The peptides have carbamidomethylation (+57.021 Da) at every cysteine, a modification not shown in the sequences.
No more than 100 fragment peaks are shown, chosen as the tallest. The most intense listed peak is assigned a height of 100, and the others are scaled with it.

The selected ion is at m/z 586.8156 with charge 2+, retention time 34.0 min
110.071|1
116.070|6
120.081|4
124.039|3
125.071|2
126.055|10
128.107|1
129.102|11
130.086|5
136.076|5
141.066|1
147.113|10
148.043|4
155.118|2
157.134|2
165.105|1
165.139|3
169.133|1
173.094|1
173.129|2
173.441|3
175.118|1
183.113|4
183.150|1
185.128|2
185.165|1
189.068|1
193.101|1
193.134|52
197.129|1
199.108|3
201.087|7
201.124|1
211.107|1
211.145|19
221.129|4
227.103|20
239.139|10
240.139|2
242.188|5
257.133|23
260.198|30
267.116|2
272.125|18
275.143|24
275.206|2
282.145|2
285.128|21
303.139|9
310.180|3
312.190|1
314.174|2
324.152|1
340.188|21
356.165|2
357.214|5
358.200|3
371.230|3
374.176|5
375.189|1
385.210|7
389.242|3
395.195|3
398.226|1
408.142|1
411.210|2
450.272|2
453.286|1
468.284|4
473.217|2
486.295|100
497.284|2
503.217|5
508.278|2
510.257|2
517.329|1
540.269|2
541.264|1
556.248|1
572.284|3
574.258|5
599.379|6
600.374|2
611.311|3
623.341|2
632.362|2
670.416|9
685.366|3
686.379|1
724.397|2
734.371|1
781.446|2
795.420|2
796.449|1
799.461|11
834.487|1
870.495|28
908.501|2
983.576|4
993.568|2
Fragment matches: 486.295 y4; 260.198 y2; 870.495 y8; 275.143 a2; 285.128 b2-18; 340.188 internal IPE; 227.103 internal PE; 211.145 internal IP; 272.125 internal AEA; 129.102 y1-18; 799.461 y7; 239.139 b2-64; 147.113 y1; 303.139 b2; 670.416 y6; 385.210 internal IAEA; 201.087 internal AE; 599.379 y5; 374.176 b3; 503.217 b4; 242.188 y2-18; 130.086 y1-17; 574.258 b5; 468.284 y4-18; 983.576 y9; 310.180 b3-64; 371.230 y3-18; 199.108 internal PE-28; 389.242 y3; 157.134 internal IA-28; 510.257 b5-64; 781.446 y7-18; 314.174 internal IAE; 185.128 internal IA; 623.341 b6-64; 356.165 b3-18; 183.150 internal IP-28; 556.248 b5-18; 173.094 internal AE-28
Peptide candidates: {"(+42.01)-M(+15.99)IAEAIPELK": "good, 90%"}
Modified residues: acetylation on the N-terminus and oxidation on M1
Chemical formula: C52H89N11O17S
Calculated monoisotopic mass: 1171.6159 Da
Mass error: +0.7 ppm
Matched intensity: 67%
Cleavages seen: 9 of 9
Source protein: Malate dehydrogenase, mitochondrial (Mdh2, P08249)
Precursor neutral mass: 1171.617 Da
Residues whose order the peaks leave open: none

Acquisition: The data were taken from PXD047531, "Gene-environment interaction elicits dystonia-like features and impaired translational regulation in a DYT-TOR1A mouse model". The sample is from Mus musculus. Sample conditions: material: cerebral cortex; treatment: naive (no nerve injury); fraction: 5. Cleavage enzyme: trypsin. Instrument used: Orbitrap Fusion. Fragmentation used: HCD.